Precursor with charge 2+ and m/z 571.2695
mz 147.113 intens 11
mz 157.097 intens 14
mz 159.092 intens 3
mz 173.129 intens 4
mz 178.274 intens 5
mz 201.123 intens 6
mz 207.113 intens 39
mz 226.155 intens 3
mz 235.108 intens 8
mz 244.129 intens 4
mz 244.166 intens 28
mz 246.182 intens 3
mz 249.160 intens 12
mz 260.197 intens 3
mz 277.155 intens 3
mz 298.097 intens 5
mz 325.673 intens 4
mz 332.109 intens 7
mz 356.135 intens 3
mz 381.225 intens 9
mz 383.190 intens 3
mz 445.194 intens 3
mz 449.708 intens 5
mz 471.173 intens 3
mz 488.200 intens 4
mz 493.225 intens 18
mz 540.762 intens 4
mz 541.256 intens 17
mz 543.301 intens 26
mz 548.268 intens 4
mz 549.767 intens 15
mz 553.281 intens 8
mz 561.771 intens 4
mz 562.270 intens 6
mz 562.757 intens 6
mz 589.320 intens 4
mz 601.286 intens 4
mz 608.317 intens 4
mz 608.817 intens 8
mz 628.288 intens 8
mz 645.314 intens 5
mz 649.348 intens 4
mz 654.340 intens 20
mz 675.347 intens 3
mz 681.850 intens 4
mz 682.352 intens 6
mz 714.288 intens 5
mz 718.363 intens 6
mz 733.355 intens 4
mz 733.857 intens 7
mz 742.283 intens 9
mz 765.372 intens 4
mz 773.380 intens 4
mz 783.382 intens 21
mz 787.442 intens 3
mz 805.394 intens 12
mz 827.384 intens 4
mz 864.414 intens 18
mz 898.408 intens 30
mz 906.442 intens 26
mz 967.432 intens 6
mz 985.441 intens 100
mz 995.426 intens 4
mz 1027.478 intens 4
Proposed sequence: [+43.0058]-ISDELC[+57.0215]HPK
Assignment confidence: likely, 75%
Runners-up: another sequence or form, long shot, 25%
Assignments: y1+ (147.113), y2+ (244.166), y3+ (381.225), y4+ (541.256), y5+ (654.340), y6+ (783.382), y7+ (898.408), y7++ (449.708), y8+ (985.441), y8++ (493.225), b1+ (157.097), b2+ (244.129), b4+ (488.200), b5+ (601.286), b8+ (995.426), y2-H2O+ (226.155), y6-H2O+ (765.372), y6-H2O++ (383.190), y8-H2O+ (967.432), precursor-NH3++ (562.757), internal C[+57.0215]H (298.097), internal SDE (332.109), internal SDEL (445.194)

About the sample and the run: Species in the dataset: Homo sapiens and Mus musculus. Recorded for this sample: genotype: JMJD5 catalytically dead mutant. Digest: trypsin. Fragment spectra were generated by HCD and measured on Orbitrap Fusion Lumos.